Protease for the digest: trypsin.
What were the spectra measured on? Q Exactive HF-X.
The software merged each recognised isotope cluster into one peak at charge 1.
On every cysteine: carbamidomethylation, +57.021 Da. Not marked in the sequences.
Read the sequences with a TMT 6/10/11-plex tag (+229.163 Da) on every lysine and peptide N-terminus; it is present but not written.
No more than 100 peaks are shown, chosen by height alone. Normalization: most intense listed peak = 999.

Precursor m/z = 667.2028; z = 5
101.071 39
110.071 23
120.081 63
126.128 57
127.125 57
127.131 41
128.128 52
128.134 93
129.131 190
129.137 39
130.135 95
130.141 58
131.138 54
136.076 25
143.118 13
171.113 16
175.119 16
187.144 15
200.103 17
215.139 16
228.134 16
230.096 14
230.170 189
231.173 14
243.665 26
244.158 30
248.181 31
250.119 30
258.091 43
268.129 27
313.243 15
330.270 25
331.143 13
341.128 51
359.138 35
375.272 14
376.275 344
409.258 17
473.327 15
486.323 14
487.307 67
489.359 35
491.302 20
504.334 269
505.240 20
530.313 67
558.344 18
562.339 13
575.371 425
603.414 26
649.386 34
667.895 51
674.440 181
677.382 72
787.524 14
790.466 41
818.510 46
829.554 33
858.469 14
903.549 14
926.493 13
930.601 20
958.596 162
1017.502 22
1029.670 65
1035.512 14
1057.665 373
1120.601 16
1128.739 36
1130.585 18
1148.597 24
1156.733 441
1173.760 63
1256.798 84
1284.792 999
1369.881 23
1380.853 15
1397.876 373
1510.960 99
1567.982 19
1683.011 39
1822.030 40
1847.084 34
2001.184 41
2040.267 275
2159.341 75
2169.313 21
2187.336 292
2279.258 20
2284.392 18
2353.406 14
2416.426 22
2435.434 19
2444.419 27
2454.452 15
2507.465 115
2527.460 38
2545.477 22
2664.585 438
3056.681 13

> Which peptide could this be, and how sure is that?
KLEEVVQILGDKFPCTLVAQK
Certainty: very strong

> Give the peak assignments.
1284.79 = b7; 1156.73 = b6; 575.37 = y3; 1057.67 = b5; 1397.88 = b8; 376.28 = y1; 2187.34 = b13; 2040.27 = b12; 504.33 = y2; 129.13 = reporter ion; 230.17 = cleaved tag; 674.44 = y4; 958.60 = b4; 1510.96 = b9; 130.14 = reporter ion; 128.13 = reporter ion; 1256.80 = a7; 2159.34 = a13; 677.38 = int. GDKF; 487.31 = y2-NH3; 530.31 = int. GDK; 1029.67 = a5; 120.08 = Imm-F; 130.14 = reporter ion; 126.13 = reporter ion; 127.13 = reporter ion; 131.14 = reporter ion; 128.13 = reporter ion; 341.13 = int. PCT-H2O; 258.09 = int. PC; 127.13 = reporter ion; 1822.03 = y12; 101.07 = Imm-Q; 129.14 = reporter ion; 1683.01 = b11; 2527.46 = b16-H2O; 1128.74 = a6; 359.14 = int. PCT; 829.55 = b3; 244.16 = y2-NH3++; 2444.42 = b15; 1369.88 = a8; 2545.48 = b16; 2416.43 = a15; 2169.31 = b13-H2O; 930.60 = a4; 1567.98 = b10; 2284.39 = b14; 558.34 = y3-NH3; 200.10 = int. AQ; 215.14 = int. TL; 228.13 = int. VQ; 171.11 = int. LG; 1380.85 = b8-NH3; 187.14 = int. TL-CO; 787.52 = y5; 231.17 = cleaved tag isotope; 230.10 = int. PC-CO; 486.32 = y2-H2O; 143.12 = int. LG-CO

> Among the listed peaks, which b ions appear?
b3, b4, b5, b6, b7, b8, b9, b10, b11, b12, b13, b14, b15 and b16.

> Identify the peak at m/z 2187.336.
Assignment for m/z 2187.336: b13, i.e. the first 13 residues (KLEEVVQILGDKF), charge 1+.

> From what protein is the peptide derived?
Inosine triphosphate pyrophosphatase (ITPA, Q9BY32), residues 19 to 39.